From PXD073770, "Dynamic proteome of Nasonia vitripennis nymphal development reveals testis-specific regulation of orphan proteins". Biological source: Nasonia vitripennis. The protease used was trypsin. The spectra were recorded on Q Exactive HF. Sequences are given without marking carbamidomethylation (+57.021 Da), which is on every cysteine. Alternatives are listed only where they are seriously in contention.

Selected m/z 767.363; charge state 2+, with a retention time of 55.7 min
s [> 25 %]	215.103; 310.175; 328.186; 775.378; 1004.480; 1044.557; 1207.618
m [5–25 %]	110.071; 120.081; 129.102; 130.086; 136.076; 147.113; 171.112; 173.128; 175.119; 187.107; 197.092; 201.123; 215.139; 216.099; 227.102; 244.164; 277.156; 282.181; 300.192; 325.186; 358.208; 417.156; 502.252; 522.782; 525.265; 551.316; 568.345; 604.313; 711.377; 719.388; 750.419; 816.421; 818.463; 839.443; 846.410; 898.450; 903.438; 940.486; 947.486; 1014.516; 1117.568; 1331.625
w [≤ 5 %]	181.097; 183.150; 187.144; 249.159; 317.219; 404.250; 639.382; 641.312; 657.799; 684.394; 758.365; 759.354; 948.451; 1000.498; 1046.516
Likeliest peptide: DVSDITGAPEM(+15.99)LGGR (99%)
Calculated mass: 1532.7141 Da
Intensity explained: 29%
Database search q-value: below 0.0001
Source protein: Bifunctional purine biosynthesis protein ATIC (100116524, A0A7M7IVY6)
Taxon: Nasonia vitripennis
Neutral mass: 1532.711 Da
Stretches of unproven order: D1-V2, S3-D4, P9-G14
Matched peaks: y1+ 175.119, y7+ 775.378, y8+ 846.410, y9+ 903.438, y10+ 1004.480, y11+ 1117.568, b2+ 215.103, b4+ 417.156, b8+ 759.354, y7-CH4SO+ 711.377, y9-CH4SO+ 839.443, y10-CH4SO+ 940.486, b2-H2O+ 197.092, a2+ 187.107, prec-H2O++ 758.365